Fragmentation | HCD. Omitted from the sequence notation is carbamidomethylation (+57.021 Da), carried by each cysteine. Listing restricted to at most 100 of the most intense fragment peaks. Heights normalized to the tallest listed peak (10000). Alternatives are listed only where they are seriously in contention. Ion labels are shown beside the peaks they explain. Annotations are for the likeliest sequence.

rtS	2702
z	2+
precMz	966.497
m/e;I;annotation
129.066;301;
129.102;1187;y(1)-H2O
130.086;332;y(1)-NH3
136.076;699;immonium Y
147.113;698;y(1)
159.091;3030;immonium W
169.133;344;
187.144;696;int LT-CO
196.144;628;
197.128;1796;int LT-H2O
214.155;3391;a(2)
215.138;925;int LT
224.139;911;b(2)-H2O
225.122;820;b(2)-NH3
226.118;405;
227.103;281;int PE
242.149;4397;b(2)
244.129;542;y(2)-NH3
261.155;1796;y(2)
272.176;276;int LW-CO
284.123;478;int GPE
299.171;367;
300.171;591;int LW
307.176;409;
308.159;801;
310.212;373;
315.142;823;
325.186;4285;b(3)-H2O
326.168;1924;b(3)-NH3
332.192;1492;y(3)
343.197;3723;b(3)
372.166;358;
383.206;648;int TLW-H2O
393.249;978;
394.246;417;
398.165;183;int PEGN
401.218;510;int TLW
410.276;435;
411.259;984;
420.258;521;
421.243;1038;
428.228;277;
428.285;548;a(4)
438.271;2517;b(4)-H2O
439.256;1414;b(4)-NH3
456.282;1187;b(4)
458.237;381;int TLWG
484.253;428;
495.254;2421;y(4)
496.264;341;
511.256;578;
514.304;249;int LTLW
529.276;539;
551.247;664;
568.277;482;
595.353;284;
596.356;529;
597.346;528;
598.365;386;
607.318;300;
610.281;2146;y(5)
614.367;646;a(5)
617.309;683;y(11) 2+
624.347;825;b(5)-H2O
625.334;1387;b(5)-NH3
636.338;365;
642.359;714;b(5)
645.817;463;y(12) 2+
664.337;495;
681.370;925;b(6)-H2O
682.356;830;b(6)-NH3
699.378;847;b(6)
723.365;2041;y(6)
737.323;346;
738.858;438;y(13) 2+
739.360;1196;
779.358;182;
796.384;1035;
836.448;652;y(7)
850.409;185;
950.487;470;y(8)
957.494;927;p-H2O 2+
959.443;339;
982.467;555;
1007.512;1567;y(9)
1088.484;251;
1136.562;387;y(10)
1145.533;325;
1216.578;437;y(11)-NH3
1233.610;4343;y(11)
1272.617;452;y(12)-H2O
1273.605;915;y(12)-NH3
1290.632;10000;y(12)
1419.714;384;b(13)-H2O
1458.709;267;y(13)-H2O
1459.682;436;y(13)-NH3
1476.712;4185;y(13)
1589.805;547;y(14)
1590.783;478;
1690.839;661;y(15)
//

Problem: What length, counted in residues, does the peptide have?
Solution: Residues: 17.

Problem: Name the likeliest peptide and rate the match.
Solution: QLTLWGPEGNILDYANK, confident, 99%

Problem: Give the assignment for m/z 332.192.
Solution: m/z 332.192 is assigned as y(3), that is, the last 3 residues (ANK), charge 1+.

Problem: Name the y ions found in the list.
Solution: y1, y2, y3, y4, y5, y6, y7, y8, y9, y10, y11, y12, y13, y14 and y15.